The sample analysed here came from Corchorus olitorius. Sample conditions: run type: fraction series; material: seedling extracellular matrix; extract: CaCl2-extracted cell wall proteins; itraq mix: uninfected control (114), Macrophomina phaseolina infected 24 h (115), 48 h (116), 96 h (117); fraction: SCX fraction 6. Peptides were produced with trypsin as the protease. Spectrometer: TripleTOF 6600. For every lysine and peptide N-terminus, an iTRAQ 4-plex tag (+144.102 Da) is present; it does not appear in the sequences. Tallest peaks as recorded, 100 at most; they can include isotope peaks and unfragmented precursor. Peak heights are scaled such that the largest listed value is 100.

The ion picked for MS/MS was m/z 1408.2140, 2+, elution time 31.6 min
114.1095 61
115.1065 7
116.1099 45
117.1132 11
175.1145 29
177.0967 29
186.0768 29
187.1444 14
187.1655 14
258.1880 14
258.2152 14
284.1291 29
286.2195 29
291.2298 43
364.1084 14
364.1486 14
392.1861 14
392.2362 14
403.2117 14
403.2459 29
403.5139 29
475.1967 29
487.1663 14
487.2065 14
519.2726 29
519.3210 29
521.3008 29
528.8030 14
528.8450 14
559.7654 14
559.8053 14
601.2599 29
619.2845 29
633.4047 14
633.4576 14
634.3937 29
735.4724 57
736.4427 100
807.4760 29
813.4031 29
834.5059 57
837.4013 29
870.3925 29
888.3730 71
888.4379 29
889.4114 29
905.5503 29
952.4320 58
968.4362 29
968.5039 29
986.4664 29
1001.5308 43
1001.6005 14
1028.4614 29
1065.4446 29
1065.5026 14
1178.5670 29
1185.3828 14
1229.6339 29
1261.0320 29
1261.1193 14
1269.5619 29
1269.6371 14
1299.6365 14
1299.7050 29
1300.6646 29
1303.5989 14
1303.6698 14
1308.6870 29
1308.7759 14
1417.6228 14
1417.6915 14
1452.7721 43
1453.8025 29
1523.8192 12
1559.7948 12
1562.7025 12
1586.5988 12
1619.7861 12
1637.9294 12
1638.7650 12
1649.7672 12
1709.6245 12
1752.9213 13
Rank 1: ISM(+15.99)SEEDLLNAPGETYAVTLTEK - 0.99
Mods: oxidation on M3
Calculated mass: 2814.4088 Da
Matched intensity: 24%
Backbone bonds with an ion: 11 of 22
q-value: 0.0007
Protein match: Plastocyanin (COLO4_26078, A0A1R3HZ20)
Position in protein: 123-145
Species: Corchorus olitorius
Precursor neutral mass: 2814.413 Da
Fragment assignments: 521.3008: y3 +TEK | 634.3937: y4 +L | 834.5059: y6 +VT | 905.5503: y7 +A | 1452.7721: y12 | 1523.8192: y13 +A | 258.1880: b1 +I | 837.4013: b6 | 952.4320: b7 +D | 1065.5026: b8 +L | 1178.5670: b9 +L | 403.2459: y2-NH3 | 114.1095: tag reporter | 115.1065: tag reporter | 116.1099: tag reporter | 117.1132: tag reporter